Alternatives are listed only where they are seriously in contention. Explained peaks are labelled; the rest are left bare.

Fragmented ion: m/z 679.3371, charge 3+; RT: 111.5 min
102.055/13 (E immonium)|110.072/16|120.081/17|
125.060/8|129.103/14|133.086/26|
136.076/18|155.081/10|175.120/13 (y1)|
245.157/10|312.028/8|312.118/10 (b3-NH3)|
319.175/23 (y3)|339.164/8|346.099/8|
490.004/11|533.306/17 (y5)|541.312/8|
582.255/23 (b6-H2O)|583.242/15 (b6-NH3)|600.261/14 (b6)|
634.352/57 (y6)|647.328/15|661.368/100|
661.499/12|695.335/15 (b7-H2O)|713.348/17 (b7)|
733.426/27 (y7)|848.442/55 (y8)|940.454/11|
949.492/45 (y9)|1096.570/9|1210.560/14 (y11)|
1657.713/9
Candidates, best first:
1) QAEVGDILNM(+15.99)TDVTTLGSR, probability 0.99
Calculated monoisotopic mass: 2034.9892 Da
Bond coverage: 10 of 18
From protein: Large ribosomal subunit protein bL21m (MRPL49, P40858)
Residues: 82-100
Taxon: Saccharomyces cerevisiae
Neutral mass: 2034.989 Da

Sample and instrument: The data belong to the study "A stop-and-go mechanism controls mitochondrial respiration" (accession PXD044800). Source species: Saccharomyces cerevisiae. Sample conditions: material: mitochondria. Enzyme: trypsin. For these measurements the instrument was Orbitrap Exploris 480.